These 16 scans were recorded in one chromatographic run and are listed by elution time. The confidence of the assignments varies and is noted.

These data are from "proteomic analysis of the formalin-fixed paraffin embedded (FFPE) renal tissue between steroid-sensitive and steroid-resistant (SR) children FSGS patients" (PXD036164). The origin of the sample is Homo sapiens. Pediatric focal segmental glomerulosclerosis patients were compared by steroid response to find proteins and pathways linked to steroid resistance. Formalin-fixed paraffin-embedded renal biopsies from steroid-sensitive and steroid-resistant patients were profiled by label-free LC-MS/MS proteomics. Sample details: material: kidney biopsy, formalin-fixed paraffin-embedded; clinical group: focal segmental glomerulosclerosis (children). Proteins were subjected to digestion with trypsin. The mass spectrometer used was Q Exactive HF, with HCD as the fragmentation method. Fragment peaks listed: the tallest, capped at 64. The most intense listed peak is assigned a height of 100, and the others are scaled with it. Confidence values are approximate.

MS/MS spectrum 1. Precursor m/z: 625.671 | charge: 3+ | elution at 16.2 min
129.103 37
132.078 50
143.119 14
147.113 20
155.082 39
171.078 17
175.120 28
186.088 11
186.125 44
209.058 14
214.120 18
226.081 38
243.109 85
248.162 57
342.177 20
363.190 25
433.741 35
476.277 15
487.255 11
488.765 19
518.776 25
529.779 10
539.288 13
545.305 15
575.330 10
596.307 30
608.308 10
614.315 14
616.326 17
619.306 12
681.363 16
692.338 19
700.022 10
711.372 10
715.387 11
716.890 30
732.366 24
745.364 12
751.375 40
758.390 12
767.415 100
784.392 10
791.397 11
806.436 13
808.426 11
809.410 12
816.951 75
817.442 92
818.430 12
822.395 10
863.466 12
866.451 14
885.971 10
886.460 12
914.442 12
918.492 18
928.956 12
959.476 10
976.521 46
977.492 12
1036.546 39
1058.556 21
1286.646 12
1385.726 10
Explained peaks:
- 147.113: y1
- 248.162: y2
- 363.190: y3
- 476.277: y4
- 918.492: y9
- 681.363: y13++
- 716.890: y14++
- 767.415: y15++
- 816.951: y16++
- 243.109: b2
- 342.177: b3
- 129.103: y1-H2O
- 808.426: y16-NH3++
- 226.081: b2-NH3
Call: NQVTATK[+28.0313]ADGGTQVIDTK, high, 85%
Modified residues: dimethylation on K7
Source protein: Dihydrolipoyl dehydrogenase, mitochondrial (DLD, P09622)
Neutral mass: 1873.991 Da

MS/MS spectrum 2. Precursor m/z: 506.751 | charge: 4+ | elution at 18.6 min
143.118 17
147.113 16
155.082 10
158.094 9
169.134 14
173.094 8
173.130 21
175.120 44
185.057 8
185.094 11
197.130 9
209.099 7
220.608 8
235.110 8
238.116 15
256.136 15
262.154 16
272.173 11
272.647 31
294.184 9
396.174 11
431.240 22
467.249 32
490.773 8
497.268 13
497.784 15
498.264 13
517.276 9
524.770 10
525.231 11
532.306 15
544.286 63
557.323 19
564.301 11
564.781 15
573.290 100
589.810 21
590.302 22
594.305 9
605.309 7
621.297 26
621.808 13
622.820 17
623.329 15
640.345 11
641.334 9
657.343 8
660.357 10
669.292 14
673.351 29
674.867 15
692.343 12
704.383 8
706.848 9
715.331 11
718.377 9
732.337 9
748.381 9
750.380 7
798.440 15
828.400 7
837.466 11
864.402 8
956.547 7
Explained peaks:
- 175.120: y1
- 557.323: y4
- 490.773: y7++
- 564.301: y8++
- 621.808: y9++
- 706.848: y11++
- 750.380: y12++
- 525.231: b5
- 158.094: y1-NH3
- 589.810: y9-CH4SO++
- 674.867: y11-CH4SO++
- 718.377: y12-CH4SO++
Call: HGSWGSGLDM[+15.9949]H[+57.0215]TKPWVR, very low, 35%
Neutral mass: 2022.975 Da

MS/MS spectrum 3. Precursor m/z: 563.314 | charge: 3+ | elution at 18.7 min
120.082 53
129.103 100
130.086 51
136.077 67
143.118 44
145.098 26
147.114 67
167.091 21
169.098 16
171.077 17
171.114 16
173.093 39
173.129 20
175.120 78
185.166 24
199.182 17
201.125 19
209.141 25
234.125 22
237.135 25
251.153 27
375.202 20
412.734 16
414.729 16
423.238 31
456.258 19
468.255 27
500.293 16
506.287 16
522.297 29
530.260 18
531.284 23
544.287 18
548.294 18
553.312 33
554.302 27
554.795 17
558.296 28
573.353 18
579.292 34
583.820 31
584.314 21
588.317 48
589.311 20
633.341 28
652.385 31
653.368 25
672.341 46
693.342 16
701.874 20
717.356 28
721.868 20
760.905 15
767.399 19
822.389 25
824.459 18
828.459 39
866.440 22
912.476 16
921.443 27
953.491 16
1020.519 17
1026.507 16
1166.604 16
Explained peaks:
- 147.114: y1
- 173.129: y3++
- 573.353: y5
- 824.459: y7
- 412.734: y7++
- 953.491: y8
- 548.294: y10++
- 1166.604: y11
- 583.820: y11++
- 633.341: y12++
- 701.874: y13++
- 173.093: b2
- 423.238: b4
- 522.297: b5
- 672.341: b13++
- 721.868: b14++
- 129.103: y1-H2O
- 130.086: y1-NH3
- 468.255: y8-H2O++
- 145.098: a2
Call: TALHVAAAEGH[+57.0215]VEVVK, moderate, 70%
Neutral mass: 1686.920 Da

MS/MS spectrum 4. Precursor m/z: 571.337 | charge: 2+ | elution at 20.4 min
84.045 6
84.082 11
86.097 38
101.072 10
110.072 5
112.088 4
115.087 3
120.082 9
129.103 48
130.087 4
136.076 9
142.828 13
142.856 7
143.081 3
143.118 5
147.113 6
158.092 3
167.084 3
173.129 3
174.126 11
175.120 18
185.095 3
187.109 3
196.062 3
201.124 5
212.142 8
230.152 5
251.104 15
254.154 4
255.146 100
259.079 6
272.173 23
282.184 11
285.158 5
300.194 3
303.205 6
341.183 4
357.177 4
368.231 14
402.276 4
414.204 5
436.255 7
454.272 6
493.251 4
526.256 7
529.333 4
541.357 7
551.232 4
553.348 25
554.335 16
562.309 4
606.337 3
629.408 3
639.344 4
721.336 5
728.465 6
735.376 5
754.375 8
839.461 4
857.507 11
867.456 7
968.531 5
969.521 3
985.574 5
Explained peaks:
- 147.113: y1
- 303.205: y3
- 402.276: y4
- 629.408: y6
- 728.465: y7
- 857.507: y8
- 985.574: y9
- 285.158: b2
- 414.204: b3
- 839.461: b7
- 130.087: y1-NH3
- 968.531: y9-NH3
- 129.103: a1
- 84.045: immonium E-H2O
- 84.082: immonium K-NH3
- 101.072: immonium Q
Call: [+57.0215]-VQEVQVVGVK, moderate, 75%
Neutral mass: 1140.659 Da

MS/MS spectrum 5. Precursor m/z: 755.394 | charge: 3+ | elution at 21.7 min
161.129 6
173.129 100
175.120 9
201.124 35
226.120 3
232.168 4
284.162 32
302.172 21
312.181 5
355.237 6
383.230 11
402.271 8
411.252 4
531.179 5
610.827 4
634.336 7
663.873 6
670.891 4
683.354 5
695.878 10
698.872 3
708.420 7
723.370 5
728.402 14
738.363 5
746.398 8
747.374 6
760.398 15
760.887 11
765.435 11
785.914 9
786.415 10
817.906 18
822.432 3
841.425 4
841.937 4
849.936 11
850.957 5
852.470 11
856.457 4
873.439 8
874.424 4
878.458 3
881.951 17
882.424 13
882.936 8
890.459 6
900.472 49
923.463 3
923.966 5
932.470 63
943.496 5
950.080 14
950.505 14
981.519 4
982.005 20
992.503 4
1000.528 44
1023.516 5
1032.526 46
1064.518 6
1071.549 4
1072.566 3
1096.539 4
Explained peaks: nothing assigned
Call: not identified
Neutral mass: 2263.160 Da

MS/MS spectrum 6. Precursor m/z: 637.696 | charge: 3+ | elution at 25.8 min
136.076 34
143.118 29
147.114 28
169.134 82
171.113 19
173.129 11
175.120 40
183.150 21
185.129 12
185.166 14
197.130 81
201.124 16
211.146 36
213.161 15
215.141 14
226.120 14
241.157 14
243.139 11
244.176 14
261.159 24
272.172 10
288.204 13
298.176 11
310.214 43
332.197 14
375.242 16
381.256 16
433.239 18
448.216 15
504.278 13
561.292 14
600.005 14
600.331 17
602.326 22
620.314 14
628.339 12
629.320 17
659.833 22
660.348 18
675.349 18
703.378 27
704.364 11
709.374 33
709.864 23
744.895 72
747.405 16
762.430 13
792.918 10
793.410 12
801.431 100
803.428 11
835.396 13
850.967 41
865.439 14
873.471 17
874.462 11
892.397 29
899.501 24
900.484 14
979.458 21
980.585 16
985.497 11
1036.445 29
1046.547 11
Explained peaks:
- 147.114: y1
- 261.159: y2
- 332.197: y3
- 433.239: y4
- 504.278: y5
- 602.326: y11++
- 659.833: y12++
- 709.374: y13++
- 744.895: y14++
- 801.431: y15++
- 850.967: y16++
- 899.501: y17++
- 211.146: b2
- 310.214: b3
- 600.331: y6-NH3
- 792.918: y15-NH3++
- 874.462: b17-NH3++
- 183.150: a2
Call: IPVIAVDSDK[+14.0157]NQLATANK, low, 50% or IPVIAVDSD[+14.0157]KNQLATANK, very low, 15%
These differ only in where the modification sits.
Neutral mass: 1910.066 Da

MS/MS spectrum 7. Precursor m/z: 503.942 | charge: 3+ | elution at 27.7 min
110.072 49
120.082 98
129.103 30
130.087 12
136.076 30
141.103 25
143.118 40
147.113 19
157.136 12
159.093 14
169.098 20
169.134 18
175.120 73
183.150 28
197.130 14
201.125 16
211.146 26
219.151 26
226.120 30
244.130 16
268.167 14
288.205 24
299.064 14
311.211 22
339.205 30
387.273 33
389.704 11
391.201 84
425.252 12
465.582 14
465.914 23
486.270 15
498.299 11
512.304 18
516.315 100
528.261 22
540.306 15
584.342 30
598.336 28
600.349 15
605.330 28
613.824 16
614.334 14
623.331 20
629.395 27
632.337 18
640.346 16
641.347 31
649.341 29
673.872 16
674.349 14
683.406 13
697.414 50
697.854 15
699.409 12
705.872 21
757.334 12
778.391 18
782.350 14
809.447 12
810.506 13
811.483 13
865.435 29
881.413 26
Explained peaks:
- 175.120: y1
- 288.205: y2
- 387.273: y3
- 516.315: y4
- 629.395: y5
- 632.337: y10++
- 705.872: y11++
- 605.330: b5
- 881.413: b7
- 623.331: y10-H2O++
- 673.872: y11-CH4SO++
- 219.151: a2
- 120.082: immonium F
Call: VFK[+14.0157]TDM[+15.9949]ELEVLR, moderate, 65% or VFKTD[+14.0157]M[+15.9949]ELEVLR, very low, 20%
These differ only in where the modification sits.
Source protein: Xaa-Pro dipeptidase (PEPD, P12955)
Neutral mass: 1508.804 Da

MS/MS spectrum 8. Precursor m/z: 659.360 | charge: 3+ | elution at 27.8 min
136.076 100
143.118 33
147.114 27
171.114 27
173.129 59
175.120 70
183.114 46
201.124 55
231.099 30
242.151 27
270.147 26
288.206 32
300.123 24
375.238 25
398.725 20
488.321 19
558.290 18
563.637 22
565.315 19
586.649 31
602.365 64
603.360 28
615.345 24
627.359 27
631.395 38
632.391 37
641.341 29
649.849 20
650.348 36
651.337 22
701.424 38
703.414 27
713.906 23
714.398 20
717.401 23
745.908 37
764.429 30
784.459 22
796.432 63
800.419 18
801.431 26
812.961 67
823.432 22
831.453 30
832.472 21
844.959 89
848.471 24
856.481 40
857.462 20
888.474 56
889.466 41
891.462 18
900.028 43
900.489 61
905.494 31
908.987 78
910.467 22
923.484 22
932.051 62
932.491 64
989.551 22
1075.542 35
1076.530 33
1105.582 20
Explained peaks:
- 175.120: y1
- 288.206: y2
- 375.238: y3
- 488.321: y4
- 602.365: y5
- 848.471: y7
- 717.401: y12++
- 745.908: y13++
- 796.432: y14++
- 844.959: y15++
- 563.637: y15+++
- 888.474: y16++
- 201.124: b2
- 713.906: y13-CH4SO++
- 764.429: y14-CH4SO++
- 812.961: y15-CH4SO++
- 856.481: y16-CH4SO++
- 923.484: y17-NH3++
- 183.114: b2-H2O
- 270.147: b3-H2O
- 173.129: a2
Call: ISSPTGSK[+14.0157]DLQM[+15.9949]VNISLR, moderate, 65% or ISSPTGSKD[+14.0157]LQM[+15.9949]VNISLR, very low, 20%
These differ only in where the modification sits.
Source protein: Prohibitin-2 (PHB2, Q99623)
Neutral mass: 1975.058 Da

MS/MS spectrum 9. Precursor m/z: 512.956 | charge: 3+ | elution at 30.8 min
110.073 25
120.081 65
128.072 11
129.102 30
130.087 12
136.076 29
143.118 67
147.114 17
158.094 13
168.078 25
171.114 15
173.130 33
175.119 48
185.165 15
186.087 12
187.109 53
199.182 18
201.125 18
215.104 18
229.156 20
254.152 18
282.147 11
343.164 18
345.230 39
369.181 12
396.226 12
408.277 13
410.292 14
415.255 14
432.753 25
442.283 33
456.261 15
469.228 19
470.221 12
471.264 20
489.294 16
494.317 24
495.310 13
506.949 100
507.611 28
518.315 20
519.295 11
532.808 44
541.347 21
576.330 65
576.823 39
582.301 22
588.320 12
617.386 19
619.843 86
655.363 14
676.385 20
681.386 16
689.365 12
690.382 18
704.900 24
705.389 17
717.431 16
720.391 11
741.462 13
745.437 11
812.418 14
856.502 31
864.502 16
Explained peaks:
- 175.119: y1
- 345.230: y3
- 717.431: y6
- 864.502: y7
- 432.753: y7++
- 489.294: y8++
- 532.808: y9++
- 576.330: y10++
- 619.843: y11++
- 676.385: y12++
- 704.900: y13++
- 186.087: b2
- 168.078: b2-H2O
- 282.147: b3-NH3
- 369.181: b4-NH3
- 158.094: a2
- 506.949: prec-H2O+++
- 143.118: internal GL-CO
- 171.114: internal GL
- 173.130: internal LS-CO
- 201.125: internal LS
- 120.081: immonium F
Call: QGLSSSIFTK[+28.0313]DLGR, high, 85%
Modified residues: dimethylation on K10
Source protein: Alpha-aminoadipic semialdehyde dehydrogenase (ALDH7A1, P49419)
Neutral mass: 1535.846 Da

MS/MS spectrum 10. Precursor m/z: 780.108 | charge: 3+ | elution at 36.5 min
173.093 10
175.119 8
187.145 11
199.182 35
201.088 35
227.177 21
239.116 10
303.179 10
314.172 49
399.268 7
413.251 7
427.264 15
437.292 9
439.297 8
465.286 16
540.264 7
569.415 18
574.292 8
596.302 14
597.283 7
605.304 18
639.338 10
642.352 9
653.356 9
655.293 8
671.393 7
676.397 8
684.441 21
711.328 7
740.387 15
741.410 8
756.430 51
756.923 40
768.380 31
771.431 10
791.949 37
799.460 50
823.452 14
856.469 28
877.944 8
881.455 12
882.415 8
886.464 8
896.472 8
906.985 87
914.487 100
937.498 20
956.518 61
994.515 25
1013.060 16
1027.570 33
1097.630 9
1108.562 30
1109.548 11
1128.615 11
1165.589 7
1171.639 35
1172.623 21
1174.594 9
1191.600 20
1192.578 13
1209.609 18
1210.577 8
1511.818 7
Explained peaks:
- 175.119: y1
- 303.179: y2
- 1171.639: y10
- 756.430: y13++
- 791.949: y14++
- 856.469: y15++
- 906.985: y16++
- 956.518: y17++
- 1013.060: y18++
- 201.088: b2
- 314.172: b3
- 173.093: a2
Call: AELLVTEAPSK[+28.0313]PITVTVEEQR, high, 85%
Modified residues: dimethylation on K11
Source protein: Basement membrane-specific heparan sulfate proteoglycan core protein (HSPG2, P98160)
Neutral mass: 2337.302 Da

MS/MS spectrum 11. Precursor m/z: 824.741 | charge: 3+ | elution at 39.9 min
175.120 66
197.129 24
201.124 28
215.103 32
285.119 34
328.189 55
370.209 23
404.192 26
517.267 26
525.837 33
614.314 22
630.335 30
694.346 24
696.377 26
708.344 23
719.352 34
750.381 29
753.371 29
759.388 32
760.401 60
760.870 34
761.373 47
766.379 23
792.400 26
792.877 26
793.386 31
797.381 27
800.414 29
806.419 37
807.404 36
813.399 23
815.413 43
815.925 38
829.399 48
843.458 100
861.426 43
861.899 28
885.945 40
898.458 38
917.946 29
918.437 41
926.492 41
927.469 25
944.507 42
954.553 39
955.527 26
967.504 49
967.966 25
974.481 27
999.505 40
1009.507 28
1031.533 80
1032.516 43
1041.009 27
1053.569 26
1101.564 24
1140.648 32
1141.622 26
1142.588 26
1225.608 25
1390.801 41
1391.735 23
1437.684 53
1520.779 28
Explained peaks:
- 175.120: y1
- 843.458: y7
- 944.507: y8
- 1031.533: y9
- 1225.608: y10
- 1437.684: y12
- 719.352: y12++
- 792.877: y13++
- 917.946: y15++
- 753.371: y18+++
- 215.103: b2
- 328.189: b3
- 926.492: y8-H2O
- 927.469: y8-NH3
- 760.870: y13-CH4SO++
- 885.945: y15-CH4SO++
- 761.373: y13-CH4SO++ 13C
- 793.386: y13++ 13C
Call: VDLFYLHM[+15.9949]PDH[+57.0215]STPVEETLR, high, 90%
Modified residues: oxidation on M8 and carbamidomethylation on H11
Source protein: Aldo-keto reductase family 7 member A3 (AKR7A3, O95154)
Neutral mass: 2471.201 Da

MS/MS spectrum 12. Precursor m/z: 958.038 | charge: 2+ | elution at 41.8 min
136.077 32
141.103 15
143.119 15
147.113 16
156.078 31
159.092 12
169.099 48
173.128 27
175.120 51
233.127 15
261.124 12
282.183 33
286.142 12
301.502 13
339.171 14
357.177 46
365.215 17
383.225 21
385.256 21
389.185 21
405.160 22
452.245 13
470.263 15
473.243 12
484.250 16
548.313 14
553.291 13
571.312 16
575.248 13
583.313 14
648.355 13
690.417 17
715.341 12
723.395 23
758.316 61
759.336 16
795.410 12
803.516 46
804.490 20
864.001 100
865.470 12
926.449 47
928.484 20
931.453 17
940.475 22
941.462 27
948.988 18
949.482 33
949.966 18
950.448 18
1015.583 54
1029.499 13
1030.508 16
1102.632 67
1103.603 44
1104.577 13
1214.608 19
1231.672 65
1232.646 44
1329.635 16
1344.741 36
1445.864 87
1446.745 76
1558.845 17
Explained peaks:
- 175.120: y1
- 385.256: y3
- 548.313: y4
- 803.516: y6
- 1015.583: y8
- 1102.632: y9
- 1231.672: y10
- 1344.741: y11
- 723.395: y12++
- 864.001: y15++
- 286.142: b3
- 357.177: b4
- 470.263: b5
- 571.312: b6
- 339.171: b4-H2O
- 452.245: b5-H2O
- 553.291: b6-H2O
- 282.183: internal PAI
- 136.077: immonium Y
Call: STPAITLESPDIK[+14.0157]YPLR, high, 85%
Modified residues: methylation on K13
Source protein: NADH-cytochrome b5 reductase 3 (CYB5R3, P00387)
Neutral mass: 1914.061 Da

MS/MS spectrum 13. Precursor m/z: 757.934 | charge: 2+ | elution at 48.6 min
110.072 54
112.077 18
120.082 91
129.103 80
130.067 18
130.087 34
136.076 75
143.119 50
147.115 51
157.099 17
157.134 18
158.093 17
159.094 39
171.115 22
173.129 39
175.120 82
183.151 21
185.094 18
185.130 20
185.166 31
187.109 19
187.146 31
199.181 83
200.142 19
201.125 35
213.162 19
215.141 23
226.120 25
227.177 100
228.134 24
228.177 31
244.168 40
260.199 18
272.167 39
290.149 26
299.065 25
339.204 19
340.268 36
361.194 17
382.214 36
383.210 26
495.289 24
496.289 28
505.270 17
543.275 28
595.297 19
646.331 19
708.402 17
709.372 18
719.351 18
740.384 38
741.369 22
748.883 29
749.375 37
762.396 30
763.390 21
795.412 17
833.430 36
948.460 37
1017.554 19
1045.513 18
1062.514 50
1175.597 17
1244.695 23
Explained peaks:
- 147.115: y1
- 505.270: y5
- 762.396: y8
- 833.430: y9
- 948.460: y10
- 1062.514: y11
- 1175.597: y12
- 227.177: b2
- 340.268: b3
- 129.103: y1-H2O
- 130.087: y1-NH3
- 199.181: a2
Call: LLLINN[+0.9840]AGSLGDVSK, high, 95%
Modified residues: deamidation on N6
Source protein: Sepiapterin reductase (SPR, P35270)
Neutral mass: 1513.853 Da

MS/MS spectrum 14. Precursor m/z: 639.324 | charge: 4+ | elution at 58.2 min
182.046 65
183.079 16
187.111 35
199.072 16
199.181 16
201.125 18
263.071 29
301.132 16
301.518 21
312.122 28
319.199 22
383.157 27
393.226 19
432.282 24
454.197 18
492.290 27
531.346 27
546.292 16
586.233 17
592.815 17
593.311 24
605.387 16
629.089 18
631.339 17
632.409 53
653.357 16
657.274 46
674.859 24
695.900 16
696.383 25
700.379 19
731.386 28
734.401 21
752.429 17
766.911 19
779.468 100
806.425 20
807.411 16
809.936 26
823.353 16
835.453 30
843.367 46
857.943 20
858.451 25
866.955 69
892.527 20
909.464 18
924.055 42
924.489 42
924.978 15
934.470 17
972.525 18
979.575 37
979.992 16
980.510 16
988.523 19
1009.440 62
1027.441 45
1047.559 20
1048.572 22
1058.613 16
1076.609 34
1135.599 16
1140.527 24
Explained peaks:
- 393.226: y3
- 492.290: y4
- 605.387: y5
- 835.453: y7
- 972.525: y8
- 1135.599: y9
- 695.900: y11++
- 752.429: y12++
- 809.936: y13++
- 263.071: b2
- 858.451: y14-H2O++
- 199.072: b2-CH4SO
Call: DM[+15.9949]TSEQLDDILK[+14.0157]YHTEIVFAR, very low, 35%
Neutral mass: 2553.267 Da

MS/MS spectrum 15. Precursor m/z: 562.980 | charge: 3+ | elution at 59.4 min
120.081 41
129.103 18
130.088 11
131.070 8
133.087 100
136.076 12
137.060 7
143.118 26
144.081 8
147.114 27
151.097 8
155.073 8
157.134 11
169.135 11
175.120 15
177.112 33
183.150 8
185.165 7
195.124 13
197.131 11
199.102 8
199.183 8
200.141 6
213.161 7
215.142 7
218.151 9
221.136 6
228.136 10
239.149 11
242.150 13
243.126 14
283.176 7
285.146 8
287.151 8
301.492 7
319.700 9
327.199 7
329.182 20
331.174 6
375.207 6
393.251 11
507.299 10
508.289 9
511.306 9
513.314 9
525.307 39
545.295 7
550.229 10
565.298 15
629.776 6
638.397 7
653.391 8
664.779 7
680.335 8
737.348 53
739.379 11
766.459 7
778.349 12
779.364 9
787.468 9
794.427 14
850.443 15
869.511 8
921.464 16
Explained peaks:
- 147.114: y1
- 393.251: y3
- 197.131: y3++
- 508.289: y4
- 565.298: y5
- 680.335: y6
- 737.348: y7
- 850.443: y8
- 921.464: y9
- 228.136: b2
- 329.182: b3
- 525.307: b5
- 638.397: b6
- 766.459: b7
- 129.103: y1-H2O
- 130.088: y1-NH3
- 507.299: b5-H2O
- 143.118: a1
- 200.141: a2
- 242.150: internal ALG
- 120.081: immonium F
Call: [+57.0215]-LGTPVLQALGDGDFVK, moderate, 70%
Neutral mass: 1685.918 Da

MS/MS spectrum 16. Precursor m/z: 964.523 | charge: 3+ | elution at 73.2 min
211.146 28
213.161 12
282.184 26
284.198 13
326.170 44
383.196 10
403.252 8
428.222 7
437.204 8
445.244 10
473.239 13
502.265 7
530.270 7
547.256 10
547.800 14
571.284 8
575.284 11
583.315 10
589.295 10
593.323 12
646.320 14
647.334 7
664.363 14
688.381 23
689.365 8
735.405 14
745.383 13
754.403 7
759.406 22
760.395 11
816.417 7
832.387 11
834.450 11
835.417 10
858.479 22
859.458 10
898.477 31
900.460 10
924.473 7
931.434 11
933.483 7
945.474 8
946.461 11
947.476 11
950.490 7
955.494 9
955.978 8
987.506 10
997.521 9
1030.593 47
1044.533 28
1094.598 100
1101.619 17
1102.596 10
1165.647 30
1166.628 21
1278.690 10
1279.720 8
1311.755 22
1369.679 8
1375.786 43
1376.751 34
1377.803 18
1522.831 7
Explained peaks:
- 593.323: y5
- 664.363: y6
- 735.405: y7
- 898.477: y8
- 997.521: y9
- 1094.598: y10
- 547.800: y10++
- 1165.647: y11
- 583.315: y11++
- 1278.690: y12
- 1375.786: y13
- 688.381: y13++
- 1522.831: y14
- 1102.596: y20++
- 213.161: b2
- 284.198: b3
- 759.406: b8
- 858.479: b9
- 1044.533: b10
- 1369.679: b13
- 647.334: y6-NH3
- 1030.593: y10-CH4SO
- 211.146: internal PI
- 282.184: internal PIA
- 326.170: internal PID
- 473.239: internal PIDF
- 502.265: internal PVYAA
- 589.295: internal PVYAAS
Call: IVAFADAAVE[+57.0215]PIDFPIAPVYAASM[+15.9949]VLK, low, 60% or IVAFADAAVEPID[+57.0215]FPIAPVYAASM[+15.9949]VLK, very low, 5% or IVAFAD[+57.0215]AAVEPIDFPIAPVYAASM[+15.9949]VLK, very low, 5%
These differ only in where the modification sits.
Neutral mass: 2890.547 Da